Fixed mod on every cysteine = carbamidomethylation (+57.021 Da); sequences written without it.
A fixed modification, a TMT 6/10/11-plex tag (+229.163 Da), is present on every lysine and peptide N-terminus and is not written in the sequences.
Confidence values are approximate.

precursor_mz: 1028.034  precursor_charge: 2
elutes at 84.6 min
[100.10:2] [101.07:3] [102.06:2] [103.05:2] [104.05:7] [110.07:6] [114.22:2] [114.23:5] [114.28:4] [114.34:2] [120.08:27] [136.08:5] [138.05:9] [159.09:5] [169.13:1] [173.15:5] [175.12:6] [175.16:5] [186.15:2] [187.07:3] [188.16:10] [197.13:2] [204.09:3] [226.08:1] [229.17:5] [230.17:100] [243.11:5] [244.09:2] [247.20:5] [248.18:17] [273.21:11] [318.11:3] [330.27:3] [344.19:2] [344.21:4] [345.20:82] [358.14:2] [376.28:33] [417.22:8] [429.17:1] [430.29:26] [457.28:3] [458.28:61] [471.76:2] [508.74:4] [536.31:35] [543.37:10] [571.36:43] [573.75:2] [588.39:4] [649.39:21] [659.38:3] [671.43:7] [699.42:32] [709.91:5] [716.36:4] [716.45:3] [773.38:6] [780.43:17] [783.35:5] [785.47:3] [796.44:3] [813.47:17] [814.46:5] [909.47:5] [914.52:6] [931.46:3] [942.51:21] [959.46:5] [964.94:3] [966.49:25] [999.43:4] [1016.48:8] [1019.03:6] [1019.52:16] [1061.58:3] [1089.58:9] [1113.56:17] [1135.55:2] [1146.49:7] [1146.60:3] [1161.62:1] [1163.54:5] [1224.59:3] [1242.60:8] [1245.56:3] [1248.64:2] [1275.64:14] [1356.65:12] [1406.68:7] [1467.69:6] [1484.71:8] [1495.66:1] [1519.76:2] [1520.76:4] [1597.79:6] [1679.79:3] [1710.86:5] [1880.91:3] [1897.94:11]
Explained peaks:
y1: 376.28
y2: 536.31
y3: 649.39
y4: 780.43
y5: 909.47
y6: 966.49
y7: 1113.56
y8: 1242.60
y9: 1356.65
y10: 1484.71
y11: 1597.79
y12: 1710.86
b1: 345.20
b2: 458.28
b3: 571.36
b4: 699.42
b5: 813.47
b6: 942.51
b7: 1089.58
b8: 1146.60
b9: 1275.64
b10: 1406.68
b11: 1519.76
b12: 1679.79
y8-H2O: 1224.59
y10-NH3: 1467.69
b5-NH3: 796.44
a2: 430.29
a3: 543.37
a4: 671.43
a5: 785.47
a6: 914.52
a7: 1061.58
precursor-H2O++: 1019.03
precursor-NH3++: 1019.52
internal-GE: 187.07
internal-NE-H2O: 226.08
internal-QN: 243.11
internal-NE: 244.09
internal-GEM: 318.11
Imm-Q: 101.07
Imm-E: 102.06
Imm-M: 104.05
Imm-F: 120.08
intact tag: 230.17
ID: DLLQNEFGEMLCK
Confidence: very strong, 99%
Intensity explained: 75%
Bond coverage: 12 of 12
Protein match: Ictacalcin (LOC100696821, A0A669C1R9)
Residues: 45-57
Species: Oreochromis niloticus
Observed mass: 2054.053 Da
Order not shown by the fragments: none
Likely co-fragmented peptide: NWGEGWGFM[Oxidation]ANGNAVVFTDNHDNQR (3+), giving y1 175.12, y3 417.22, b4 716.36, b5 773.38, y6 783.35, b6 959.46, y8 999.43, b7 1016.48, y9 1146.49, b8 1163.54, y10 1245.56, b11 1495.66

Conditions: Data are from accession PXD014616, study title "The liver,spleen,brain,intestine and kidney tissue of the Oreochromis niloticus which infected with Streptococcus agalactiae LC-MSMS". Origin (species): Oreochromis niloticus niloticus. The proteins had been digested by trypsin. Spectra from Q Exactive, fragmentation method HCD.